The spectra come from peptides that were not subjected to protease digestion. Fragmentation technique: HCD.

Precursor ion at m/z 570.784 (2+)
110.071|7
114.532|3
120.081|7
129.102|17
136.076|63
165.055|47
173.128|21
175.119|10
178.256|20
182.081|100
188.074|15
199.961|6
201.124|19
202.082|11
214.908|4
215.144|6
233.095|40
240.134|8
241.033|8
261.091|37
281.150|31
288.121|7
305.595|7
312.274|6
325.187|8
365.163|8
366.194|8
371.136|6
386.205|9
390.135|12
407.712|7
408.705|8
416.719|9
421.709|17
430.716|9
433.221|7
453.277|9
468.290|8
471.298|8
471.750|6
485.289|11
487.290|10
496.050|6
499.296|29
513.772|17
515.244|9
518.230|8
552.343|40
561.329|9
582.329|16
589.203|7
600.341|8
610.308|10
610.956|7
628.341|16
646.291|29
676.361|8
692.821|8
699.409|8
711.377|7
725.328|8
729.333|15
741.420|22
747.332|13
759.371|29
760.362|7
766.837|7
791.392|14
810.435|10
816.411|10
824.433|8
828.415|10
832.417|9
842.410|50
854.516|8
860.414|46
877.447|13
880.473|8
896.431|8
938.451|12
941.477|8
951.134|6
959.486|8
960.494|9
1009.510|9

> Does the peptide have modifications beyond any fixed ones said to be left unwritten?
No, none to report.

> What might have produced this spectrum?
MEEKQLTVY (99%)

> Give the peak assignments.
| m/z | ion |
|---|---|
| 182.08 | y_1 |
| 136.08 | imm. Y |
| 842.41 | b_7-H2O |
| 860.41 | b_7 |
| 233.10 | a_2 |
| 261.09 | b_2 |
| 281.15 | y_2 |
| 646.29 | b_5 |
| 759.37 | b_6 |
| 173.13 | int(TV-CO) |
| 201.12 | int(TV) |
| 421.71 | b_7-H2O++ |
| 390.14 | b_3 |
| 960.49 | b_8 13C |
| 1009.51 | y_8 |
| 515.24 | int(EEKQ) |
| 430.72 | b_7++ |
| 386.21 | int(EKQ) |
| 959.49 | b_8 |
| 518.23 | b_4 |
| 880.47 | y_7 |
| 941.48 | b_8-H2O |

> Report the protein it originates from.
Zinc finger and BTB domain-containing protein 11 (ZBTB11, O95625), residues 311 to 319.